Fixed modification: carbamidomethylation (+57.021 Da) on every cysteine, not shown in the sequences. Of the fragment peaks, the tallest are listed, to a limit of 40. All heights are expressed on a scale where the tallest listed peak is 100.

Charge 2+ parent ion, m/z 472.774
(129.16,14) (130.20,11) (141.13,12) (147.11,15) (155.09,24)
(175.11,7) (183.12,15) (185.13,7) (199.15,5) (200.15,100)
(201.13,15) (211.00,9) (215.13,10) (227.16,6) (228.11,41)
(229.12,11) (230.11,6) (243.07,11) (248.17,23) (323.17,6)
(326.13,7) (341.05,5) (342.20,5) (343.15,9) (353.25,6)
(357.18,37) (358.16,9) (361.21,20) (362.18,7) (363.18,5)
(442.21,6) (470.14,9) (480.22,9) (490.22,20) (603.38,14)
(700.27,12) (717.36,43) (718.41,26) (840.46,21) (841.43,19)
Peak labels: y1 +K at 147.11; y2 +T at 248.17; y3 +I at 361.21; y4 +E at 490.22; y5 +L at 603.38; y6 +N at 717.36; b2 +NI at 228.11; b3 +N at 342.20; y1-H2O at 129.16; y3-H2O at 343.15; y6-NH3 at 700.27; b2-NH3 at 211.00; a2 at 200.15; y3 13C at 362.18
Best candidate: NINLEITK 0.99
Modified residues: none; Chemical formula: C41H73N11O14; Matched intensity: 52%; Cleavages seen: 6 of 7; Source protein: Pentapeptide repeat (Tery_0271, Q119S0); Protein's organism: Trichodesmium erythraeum; Neutral mass: 943.533 Da

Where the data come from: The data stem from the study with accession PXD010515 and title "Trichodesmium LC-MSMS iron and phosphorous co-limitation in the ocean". Species of origin: Trichodesmium erythraeum IMS101. Conditions of this sample: strain: IMS101. The peptides result from digestion with trypsin. Which instrument? Orbitrap Fusion. Fragment m/z values are accurate only to about 0.5.